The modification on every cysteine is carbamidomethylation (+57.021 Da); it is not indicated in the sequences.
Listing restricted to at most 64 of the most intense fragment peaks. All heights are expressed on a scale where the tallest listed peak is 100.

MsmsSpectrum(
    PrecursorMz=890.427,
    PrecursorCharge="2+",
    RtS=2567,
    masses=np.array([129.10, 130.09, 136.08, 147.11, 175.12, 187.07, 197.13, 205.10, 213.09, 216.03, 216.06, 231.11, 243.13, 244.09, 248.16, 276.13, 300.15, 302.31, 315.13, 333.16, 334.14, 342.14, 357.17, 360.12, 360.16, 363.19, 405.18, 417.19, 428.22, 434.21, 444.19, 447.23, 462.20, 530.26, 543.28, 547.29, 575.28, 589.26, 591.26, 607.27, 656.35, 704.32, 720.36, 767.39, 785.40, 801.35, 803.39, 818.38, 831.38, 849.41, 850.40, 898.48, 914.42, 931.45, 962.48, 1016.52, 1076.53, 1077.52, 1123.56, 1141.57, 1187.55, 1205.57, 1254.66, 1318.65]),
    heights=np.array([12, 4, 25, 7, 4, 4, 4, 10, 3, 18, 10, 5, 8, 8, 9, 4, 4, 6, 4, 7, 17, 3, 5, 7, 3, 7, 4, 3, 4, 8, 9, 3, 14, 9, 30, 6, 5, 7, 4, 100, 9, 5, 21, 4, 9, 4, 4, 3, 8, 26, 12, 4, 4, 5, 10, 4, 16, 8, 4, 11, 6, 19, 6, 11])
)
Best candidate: GAFGEIENIELPM(ox)DTK (0.95)
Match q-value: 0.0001
Species: Homo sapiens
Peptide ends: one end was not made by the enzyme
Order not fixed by the main ion series: G1-F3, P12-M13
Peak identities: 129.10 (y1-18) | 130.09 (y1-17) | 147.11 (y1) | 187.07 (GE internal) | 205.10 (FG internal) | 243.13 (EI internal) | 244.09 (EN internal) | 248.16 (y2) | 276.13 (b3) | 300.15 (GEI internal) | 333.16 (b4) | 334.14 (FGE internal) | 357.17 (IEN internal) | 360.12 (PM(ox)D internal) | 363.19 (y3) | 405.18 (AFGE internal) | 434.21 (a5) | 444.19 (b5-18) | 447.23 (FGEI internal) | 462.20 (b5) | 543.28 (y5-64) | 575.28 (b6) | 589.26 (y5-18) | 607.27 (y5) | 704.32 (b7) | 720.36 (y6) | 785.40 (y7-64) | 801.35 (b8-17) | 831.38 (y7-18) | 849.41 (y7) | 898.48 (y8-64) | 914.42 (b9-17) | 931.45 (b9) | 962.48 (y8) | 1076.53 (y9) | 1141.57 (y10-64) | 1187.55 (y10-18) | 1205.57 (y10) | 1254.66 (y11-64) | 1318.65 (y11)

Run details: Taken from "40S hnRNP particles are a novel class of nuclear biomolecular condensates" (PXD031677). Taxon: Homo sapiens. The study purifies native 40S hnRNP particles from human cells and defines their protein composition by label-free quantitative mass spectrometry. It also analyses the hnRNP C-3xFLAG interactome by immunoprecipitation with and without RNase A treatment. Digestion enzyme: trypsin.